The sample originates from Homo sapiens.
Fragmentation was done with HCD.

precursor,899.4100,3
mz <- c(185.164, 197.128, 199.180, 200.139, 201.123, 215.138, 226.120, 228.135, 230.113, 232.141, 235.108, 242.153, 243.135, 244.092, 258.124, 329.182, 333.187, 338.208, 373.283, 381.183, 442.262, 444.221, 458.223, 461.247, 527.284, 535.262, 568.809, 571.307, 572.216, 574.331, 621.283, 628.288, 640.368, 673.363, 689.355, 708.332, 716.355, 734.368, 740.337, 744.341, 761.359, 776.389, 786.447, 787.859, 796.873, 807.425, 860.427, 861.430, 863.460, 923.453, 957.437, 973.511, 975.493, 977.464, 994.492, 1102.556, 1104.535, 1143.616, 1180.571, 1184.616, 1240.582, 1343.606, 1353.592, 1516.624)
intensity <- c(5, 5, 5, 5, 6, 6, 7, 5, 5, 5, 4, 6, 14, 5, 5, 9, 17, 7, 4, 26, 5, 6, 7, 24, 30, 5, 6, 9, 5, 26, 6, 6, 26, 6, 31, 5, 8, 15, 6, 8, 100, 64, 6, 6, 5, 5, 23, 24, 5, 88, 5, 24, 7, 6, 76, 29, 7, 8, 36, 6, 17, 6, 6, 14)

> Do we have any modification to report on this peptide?
No modifications to list.

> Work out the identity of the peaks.
* 232.14 = y2
* 333.19 = y3
* 461.25 = y4
* 574.33 = y5
* 689.36 = y6
* 776.39 = y7
* 923.45 = y8
* 994.49 = y9
* 1180.57 = y10
* 230.11 = b3
* 621.28 = b6
* 734.37 = b7
* 1353.59 = b13
* 1516.62 = b14
* 444.22 = y4-NH3
* 716.36 = b7-H2O
* 977.46 = b10-H2O
* 201.12 = LS internal
* 235.11 = FS internal
* 244.09 = DQ internal
* 258.12 = WA internal
* 458.22 = DIQT internal

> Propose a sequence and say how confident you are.
ATGDYLLSSSDDQYWAFSDIQTGR
Estimated confidence: almost certain

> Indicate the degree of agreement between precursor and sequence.
The error is +1.6 ppm, given a calculated m/z of 899.4085.

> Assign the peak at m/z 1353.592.
Identity of m/z 1353.592: b13 - the first 13 residues (ATGDYLLSSSDDQ), charge 1+.